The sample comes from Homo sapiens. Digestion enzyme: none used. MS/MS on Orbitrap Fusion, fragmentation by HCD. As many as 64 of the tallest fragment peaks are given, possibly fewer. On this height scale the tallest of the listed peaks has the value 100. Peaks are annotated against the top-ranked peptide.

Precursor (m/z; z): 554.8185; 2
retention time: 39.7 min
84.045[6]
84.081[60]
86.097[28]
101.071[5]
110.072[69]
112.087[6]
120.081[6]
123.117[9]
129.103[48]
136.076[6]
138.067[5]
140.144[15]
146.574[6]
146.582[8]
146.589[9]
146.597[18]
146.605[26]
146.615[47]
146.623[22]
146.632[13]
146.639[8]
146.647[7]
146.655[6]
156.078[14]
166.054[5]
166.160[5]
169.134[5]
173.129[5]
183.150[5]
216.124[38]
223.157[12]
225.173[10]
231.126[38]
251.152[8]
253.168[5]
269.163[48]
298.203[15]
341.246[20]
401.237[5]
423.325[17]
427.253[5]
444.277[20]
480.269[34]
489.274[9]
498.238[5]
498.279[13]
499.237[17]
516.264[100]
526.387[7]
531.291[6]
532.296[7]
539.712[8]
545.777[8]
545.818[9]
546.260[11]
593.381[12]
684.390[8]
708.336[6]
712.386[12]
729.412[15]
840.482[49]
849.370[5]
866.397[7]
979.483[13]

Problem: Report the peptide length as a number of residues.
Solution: Peptide length = 9 residues.

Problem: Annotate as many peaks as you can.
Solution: y(2) (269.16), y(5) (593.38), b(3) (401.24), b(4) (516.26), b(6) (712.39), b(7) (840.48), b(8)^2+ (489.27), y(2)-H2O (251.15), b(2)-NH3 (253.17), b(4)-NH3 (499.24), b(8)-H2O^2+ (480.27), a(6) (684.39), precursor-H2O^2+ (545.82), imm(K-NH3) (84.08), imm(L/I) (86.10), imm(H) (110.07), imm(R-NH3) (112.09)

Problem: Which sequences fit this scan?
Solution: RLMDPVKHI [99%]

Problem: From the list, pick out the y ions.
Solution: y2 and y5.

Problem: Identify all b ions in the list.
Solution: b3, b4, b6, b7 and b8.